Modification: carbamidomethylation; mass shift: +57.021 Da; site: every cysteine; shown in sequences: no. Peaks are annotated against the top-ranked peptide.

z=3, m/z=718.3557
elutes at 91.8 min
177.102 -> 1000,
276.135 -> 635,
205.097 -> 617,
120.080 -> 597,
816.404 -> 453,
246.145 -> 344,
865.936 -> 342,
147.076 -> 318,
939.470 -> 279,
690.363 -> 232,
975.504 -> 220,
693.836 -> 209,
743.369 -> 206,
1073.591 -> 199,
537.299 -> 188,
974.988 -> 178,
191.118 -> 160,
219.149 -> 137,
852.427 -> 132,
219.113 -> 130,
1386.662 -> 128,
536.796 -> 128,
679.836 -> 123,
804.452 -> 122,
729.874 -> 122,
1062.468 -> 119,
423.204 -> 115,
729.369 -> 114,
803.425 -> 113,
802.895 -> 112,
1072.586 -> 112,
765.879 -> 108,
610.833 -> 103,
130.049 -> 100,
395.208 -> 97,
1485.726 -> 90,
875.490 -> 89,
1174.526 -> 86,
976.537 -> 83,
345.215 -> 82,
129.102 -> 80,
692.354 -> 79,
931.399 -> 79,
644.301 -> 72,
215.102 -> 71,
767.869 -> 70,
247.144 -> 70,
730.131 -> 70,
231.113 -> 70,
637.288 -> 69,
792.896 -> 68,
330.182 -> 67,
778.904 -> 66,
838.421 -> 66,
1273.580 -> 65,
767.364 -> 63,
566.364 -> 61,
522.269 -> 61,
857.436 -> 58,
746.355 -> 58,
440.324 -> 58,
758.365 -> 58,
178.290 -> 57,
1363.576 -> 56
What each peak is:
* 120.080 = imm. F
* 130.049 = y1-NH3+
* 147.076 = y1+
* 177.102 = a2+
* 191.118 = internal FA-CO
* 205.097 = b2+
* 215.102 = internal VD
* 219.113 = internal FA
* 219.149 = internal FV-CO
* 246.145 = y2+
* 247.144 = internal FV
* 276.135 = b3+
* 345.215 = y3+
* 395.208 = a4+
* 423.204 = b4+
* 440.324 = internal KIVV
* 522.269 = b5+
* 765.879 = y13++
* 816.404 = y14++
* 865.936 = y15++
* 939.470 = y16++
* 974.988 = y17++
Peptide call: GFAFVTFDDHDTVDKIVVQ
Est. probability: 0.99
Chemical formula: C99H145N23O31 | Monoisotopic mass: 2152.0477 Da | Error: -1.1 ppm | Matched intensity: 58% | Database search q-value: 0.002 | Source protein: Heterogeneous nuclear ribonucleoprotein A3 (HNRNPA3, P51991) | Species: Homo sapiens | Observed mass: 2152.045 Da | Termini: one end was not made by the enzyme

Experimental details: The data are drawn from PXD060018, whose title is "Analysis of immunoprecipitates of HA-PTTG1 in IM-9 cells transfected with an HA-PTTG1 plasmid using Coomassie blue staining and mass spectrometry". The sample comes from Homo sapiens. Sample details: strain: IM-9; material: cells; genotype: overexpression of HA-PTTG1; treatment: anti-HA immunoprecipitation (bait HA-PTTG1); extract: anti-HA agarose immunoprecipitate, SDS-PAGE gel bands. Proteolytic enzyme: trypsin. Which instrument and fragmentation? LTQ Orbitrap and HCD.